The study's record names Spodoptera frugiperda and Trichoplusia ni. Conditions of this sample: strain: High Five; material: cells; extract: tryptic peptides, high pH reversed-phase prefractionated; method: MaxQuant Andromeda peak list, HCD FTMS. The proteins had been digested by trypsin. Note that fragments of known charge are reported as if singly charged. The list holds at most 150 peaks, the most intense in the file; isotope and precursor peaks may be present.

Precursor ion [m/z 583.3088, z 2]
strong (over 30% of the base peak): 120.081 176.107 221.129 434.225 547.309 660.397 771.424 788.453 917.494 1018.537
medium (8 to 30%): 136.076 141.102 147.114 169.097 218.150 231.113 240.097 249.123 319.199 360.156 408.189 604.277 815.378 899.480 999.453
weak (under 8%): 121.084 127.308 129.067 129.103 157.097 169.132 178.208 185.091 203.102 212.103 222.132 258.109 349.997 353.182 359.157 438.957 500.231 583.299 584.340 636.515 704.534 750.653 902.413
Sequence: FTEQLLDTAK [secure, 99%]
Modified residues: none
Calculated mass: 1164.6027 Da
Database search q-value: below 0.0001
Measured neutral mass: 1164.603 Da
Order taken from the database: none
Labelled peaks: {"120.081": "Imm-F", "121.084": "Imm-F isotope", "129.103": "y1-H2O", "147.114": "y1", "218.150": "y2", "221.129": "a2", "222.132": "a2 isotope", "231.113": "b2-H2O", "240.097": "int. EQ-H2O", "249.123": "b2", "258.109": "int. EQ", "319.199": "y3", "359.157": "int. TEQ", "360.156": "b3-H2O", "434.225": "y4", "547.309": "y5", "660.397": "y6", "771.424": "y7-NH3", "788.453": "y7", "899.480": "y8-H2O", "917.494": "y8", "1018.537": "y9"}